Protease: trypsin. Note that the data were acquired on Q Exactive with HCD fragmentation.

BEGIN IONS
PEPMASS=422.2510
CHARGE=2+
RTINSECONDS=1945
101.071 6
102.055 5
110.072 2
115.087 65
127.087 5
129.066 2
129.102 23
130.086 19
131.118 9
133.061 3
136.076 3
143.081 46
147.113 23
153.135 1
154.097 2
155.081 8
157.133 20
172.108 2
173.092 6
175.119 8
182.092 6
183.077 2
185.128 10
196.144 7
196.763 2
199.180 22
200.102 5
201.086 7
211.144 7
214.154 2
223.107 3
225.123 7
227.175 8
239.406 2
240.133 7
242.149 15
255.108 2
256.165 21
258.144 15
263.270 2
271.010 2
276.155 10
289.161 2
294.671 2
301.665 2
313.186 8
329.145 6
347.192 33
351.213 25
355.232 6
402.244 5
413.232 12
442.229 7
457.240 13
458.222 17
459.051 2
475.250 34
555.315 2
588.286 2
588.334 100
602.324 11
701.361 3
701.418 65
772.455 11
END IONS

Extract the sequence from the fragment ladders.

For precursor m/z 422.2510 and charge 2+: neutral mass 842.487 Da.

With water plus a proton (19.018) as the starting point, the y ladder from the C-terminus reads:
y1 147.113: +128.095 = K
y2 276.155: +129.042 = E
y3 347.192: +71.037 = A
y4 475.250: +128.058 = Q
y5 588.334: +113.084 = L/I
y6 701.418: +113.084 = L/I
y7 772.455: +71.037 = A
Intact peptide (MH+) less the final y ion: 71.04 = A

b series read N-terminus first; origin at a proton (1.007):
b2 143.081: +142.074 = a mass that would fit A + A
b3 256.165: +113.084 = L/I

For the matched peptide, AAILQAEK, the calculated mass is 842.486 Da. The steps do not tell L from I, so the letters chosen there are not shown by the ladders.

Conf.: 99%
Fragment matches:
147.113: y1
276.155: y2
347.192: y3
475.250: y4
588.334: y5
294.671: y5^2
701.418: y6
351.213: y6^2
772.455: y7
143.081: b2
256.165: b3
129.102: y1-H2O
130.086: y1-NH3
258.144: y2-H2O
457.240: y4-H2O
458.222: y4-NH3
115.087: a2
157.133: internal AI-CO
172.108: internal QA-CO
173.092: internal AE-CO
183.077: internal AE-H2O
185.128: internal AI
199.180: internal IL-CO
200.102: internal QA
201.086: internal AE
227.175: internal IL
329.145: internal QAE
355.232: internal ILQ
101.071: Imm-Q
102.055: Imm-E
Probable second peptide in the scan: QIAELNR [z=2] - y1 175.119, b2 242.149, y2 289.161, b3 313.186, y3 402.244, b4 442.229, b5 555.315, y5 602.324